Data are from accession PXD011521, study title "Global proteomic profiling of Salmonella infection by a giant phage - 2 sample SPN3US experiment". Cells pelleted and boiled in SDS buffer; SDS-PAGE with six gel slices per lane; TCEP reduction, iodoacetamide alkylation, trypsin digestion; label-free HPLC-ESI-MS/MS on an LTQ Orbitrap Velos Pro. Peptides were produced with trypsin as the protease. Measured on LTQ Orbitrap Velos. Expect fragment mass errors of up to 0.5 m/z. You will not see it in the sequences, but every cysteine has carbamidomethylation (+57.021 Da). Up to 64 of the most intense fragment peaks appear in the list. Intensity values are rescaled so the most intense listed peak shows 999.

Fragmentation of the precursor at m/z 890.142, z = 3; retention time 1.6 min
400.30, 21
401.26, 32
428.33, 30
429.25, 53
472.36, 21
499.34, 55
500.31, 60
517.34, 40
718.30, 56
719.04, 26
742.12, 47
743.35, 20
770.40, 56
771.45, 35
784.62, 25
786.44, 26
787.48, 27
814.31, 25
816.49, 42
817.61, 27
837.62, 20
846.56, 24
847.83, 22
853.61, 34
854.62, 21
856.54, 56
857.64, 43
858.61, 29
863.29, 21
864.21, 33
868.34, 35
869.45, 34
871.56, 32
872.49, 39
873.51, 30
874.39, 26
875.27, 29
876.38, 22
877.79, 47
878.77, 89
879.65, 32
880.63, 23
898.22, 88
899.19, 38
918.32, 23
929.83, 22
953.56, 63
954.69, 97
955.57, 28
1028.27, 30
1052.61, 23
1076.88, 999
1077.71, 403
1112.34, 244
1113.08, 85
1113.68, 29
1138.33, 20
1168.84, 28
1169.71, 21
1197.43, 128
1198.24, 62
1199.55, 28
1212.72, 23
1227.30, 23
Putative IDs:
- QFGLAPFLPEQIQFVHSQELLAR	secure
Elemental formula: C125H190N32O33; Bond coverage: 11 of 22; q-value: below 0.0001; Order taken from the database: Q1-F2, P9-Q13, V15-H16, S17-E19, L20-R23
Fragment annotation:
  472.36 y4
  499.34 b5-H2O
  500.31 b5-NH3
  517.34 b5
  816.49 y7
  817.61 y7 iso1
  856.54 b8-H2O
  898.22 y15++
  954.69 y16++
  1028.27 y17++
  1052.61 y9
  1076.88 y18++
  1112.34 y19++
  1168.84 y20++
  1197.43 y21++
  1199.55 y10